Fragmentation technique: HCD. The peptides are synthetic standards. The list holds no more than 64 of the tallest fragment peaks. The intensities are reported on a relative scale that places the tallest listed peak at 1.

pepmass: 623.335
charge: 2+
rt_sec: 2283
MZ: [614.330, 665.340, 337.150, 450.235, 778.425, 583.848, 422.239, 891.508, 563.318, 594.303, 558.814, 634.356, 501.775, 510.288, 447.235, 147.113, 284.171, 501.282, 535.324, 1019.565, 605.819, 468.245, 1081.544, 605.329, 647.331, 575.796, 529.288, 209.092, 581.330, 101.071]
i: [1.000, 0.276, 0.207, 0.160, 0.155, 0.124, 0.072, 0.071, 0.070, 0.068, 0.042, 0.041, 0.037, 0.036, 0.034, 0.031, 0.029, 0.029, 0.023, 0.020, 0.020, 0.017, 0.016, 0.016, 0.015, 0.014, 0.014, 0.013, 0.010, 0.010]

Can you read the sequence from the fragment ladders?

With m/z 623.335 and charge 2+, the precursor has a neutral mass of 1244.655 Da.

With water plus a proton (19.018) as the starting point, the y ladder from the C-terminus reads:
y1 147.113: +128.095 = K
y2 284.171: +137.058 = H
y3 447.235: +163.064 = Y
y4 594.303: +147.068 = F
y5 665.340: +71.037 = A
y6 778.425: +113.085 = L/I
y7 891.508: +113.083 = L/I
y8 1019.565: +128.057 = Q
Taking the last y ion from MH+ leaves 226.10 = a gap consistent with E + P

b series read N-terminus first; origin at a proton (1.007):
b? 468.245: +467.238 = a gap, left open
b? 581.330: +113.085 = L/I

So far the sequence reads {226.10}QLLAFYHK, with masses in place of the unread parts. Each L may be isoleucine.

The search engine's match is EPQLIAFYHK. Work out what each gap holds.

EP weighs 226.095, for the gap of 226.10.
Whole peptide: calculated 1244.655 Da, measured 1244.655.

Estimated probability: 0.99
Labelled peaks: 614.330 is prec-H2O++, 665.340 is y5, 337.150 is b3-H2O, 450.235 is b4-H2O, 778.425 is y6, 891.508 is y7, 563.318 is b5-H2O, 594.303 is y4, 558.814 is y9++, 634.356 is b6-H2O, 501.775 is y8-NH3++, 510.288 is y8++, 447.235 is y3, 147.113 is y1, 284.171 is y2, 1019.565 is y8, 468.245 is b4, 1081.544 is b9-H2O, 209.092 is b2-H2O, 581.330 is b5, 101.071 is imm. Q